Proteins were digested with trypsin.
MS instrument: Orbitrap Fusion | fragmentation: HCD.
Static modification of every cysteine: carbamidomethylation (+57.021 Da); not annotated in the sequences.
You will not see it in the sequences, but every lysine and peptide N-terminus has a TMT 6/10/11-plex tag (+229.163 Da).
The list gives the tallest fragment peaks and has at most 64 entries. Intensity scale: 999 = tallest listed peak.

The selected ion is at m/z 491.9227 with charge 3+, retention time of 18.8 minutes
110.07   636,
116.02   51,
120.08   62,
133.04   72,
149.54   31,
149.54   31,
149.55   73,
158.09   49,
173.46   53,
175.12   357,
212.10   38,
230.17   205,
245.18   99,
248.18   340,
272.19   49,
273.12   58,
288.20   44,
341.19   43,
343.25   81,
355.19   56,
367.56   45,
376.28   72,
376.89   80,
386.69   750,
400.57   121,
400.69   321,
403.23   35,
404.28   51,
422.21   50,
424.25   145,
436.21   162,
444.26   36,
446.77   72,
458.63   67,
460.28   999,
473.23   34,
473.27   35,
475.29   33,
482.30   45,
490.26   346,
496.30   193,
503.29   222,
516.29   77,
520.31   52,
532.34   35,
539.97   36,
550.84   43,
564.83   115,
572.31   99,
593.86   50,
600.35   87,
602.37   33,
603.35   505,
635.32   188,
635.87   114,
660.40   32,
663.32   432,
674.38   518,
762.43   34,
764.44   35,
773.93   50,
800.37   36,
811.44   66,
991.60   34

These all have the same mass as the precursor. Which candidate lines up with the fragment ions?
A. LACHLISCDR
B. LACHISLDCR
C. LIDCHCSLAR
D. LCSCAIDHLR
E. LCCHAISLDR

E

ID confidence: confident, 99%
Peak assignments:
ion	m/z
immonium H	110.07
immonium C(cam)	133.04
y1-17	158.09
y1	175.12
intact tag	230.17
y2-17	273.12
b1	343.25
b4^2+	400.69
y3	403.23
b5^2+	436.21
y4-17	473.23
a2	475.29
y4	490.26
b2	503.29
y5	603.35
a3	635.32
b3	663.32
y6	674.38
b4	800.37
y7	811.44